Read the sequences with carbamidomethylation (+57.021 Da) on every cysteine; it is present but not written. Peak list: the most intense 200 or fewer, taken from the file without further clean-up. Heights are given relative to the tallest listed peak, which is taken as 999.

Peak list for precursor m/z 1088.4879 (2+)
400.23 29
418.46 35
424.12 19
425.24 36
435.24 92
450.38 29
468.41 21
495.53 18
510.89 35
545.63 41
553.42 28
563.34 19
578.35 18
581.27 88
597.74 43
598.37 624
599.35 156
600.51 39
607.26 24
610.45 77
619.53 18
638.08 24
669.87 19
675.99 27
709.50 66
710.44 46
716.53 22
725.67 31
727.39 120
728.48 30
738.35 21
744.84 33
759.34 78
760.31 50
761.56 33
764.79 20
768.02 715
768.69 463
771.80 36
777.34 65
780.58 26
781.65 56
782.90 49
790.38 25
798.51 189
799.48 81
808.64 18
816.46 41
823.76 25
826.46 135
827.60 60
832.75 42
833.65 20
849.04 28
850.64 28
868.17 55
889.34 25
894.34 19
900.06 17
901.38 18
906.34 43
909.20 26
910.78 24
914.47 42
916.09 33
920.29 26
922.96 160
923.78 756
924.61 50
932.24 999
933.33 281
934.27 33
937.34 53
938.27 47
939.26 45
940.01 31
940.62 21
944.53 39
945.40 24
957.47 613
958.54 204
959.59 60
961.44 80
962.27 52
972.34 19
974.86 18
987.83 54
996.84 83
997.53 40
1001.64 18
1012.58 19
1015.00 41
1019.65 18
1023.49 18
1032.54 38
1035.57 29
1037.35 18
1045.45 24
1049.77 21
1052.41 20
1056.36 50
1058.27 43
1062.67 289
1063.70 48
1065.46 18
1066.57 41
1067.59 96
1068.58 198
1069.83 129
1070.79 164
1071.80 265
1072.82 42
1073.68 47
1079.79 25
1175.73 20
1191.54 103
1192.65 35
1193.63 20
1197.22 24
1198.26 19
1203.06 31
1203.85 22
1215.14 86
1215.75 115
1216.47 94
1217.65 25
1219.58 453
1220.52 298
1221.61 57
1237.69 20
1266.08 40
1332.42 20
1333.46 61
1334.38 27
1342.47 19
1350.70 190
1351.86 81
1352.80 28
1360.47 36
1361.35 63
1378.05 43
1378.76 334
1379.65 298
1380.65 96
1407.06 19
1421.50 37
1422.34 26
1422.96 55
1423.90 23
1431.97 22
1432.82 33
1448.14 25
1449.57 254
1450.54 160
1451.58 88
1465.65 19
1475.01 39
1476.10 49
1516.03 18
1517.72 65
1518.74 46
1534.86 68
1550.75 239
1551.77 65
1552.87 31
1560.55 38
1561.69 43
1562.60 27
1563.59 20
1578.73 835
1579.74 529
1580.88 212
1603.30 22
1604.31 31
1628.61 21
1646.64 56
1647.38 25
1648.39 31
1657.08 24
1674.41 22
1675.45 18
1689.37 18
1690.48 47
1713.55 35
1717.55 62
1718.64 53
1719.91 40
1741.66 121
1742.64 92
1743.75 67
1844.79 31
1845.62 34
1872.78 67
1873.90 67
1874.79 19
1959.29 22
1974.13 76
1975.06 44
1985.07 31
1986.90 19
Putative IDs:
  LAEQAERYEEMVEYMER - very high
Mods: none
Mass error: -0.0 ppm
Matched intensity: 48%
Cleavages seen: 10 of 16
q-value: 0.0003
Neutral mass: 2174.961 Da
Peak assignments: y3 (435.24) | y4 (598.37) | y5 (727.39) | y6 (826.46) | y7 (957.47) | y9 (1215.75) | y10 (1378.76) | y11^2+ (768.02) | y14^2+ (932.24) | y15^2+ (996.84) | b7 (798.51) | b8 (961.44) | b10 (1219.58) | b11 (1350.70) | b13 (1578.73) | y4-17 (581.27) | y8-18 (1068.58) | y11-17 (1517.72) | y14-18^2+ (922.96) | b4-17 (425.24) | b8-17 (944.53) | a13 (1550.75) | y4 isotope (599.35) | y5 isotope (728.48) | b7 isotope (799.48) | y6 isotope (827.60) | b8-17 isotope (945.40) | y7 isotope (958.54) | b8 isotope (962.27) | b10 isotope (1220.52) | b11 isotope (1351.86) | y10 isotope (1379.65) | y11-17 isotope (1518.74) | b13 isotope (1579.74)

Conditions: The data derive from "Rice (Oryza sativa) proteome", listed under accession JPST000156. The biological material was derived from Oryza sativa. Experimental condition: material: undifferentiated cultured cells; extract: tryptic digest. Protein digestion was performed with trypsin. Run on LTQ Orbitrap. Fragment m/z values are accurate only to about 0.5.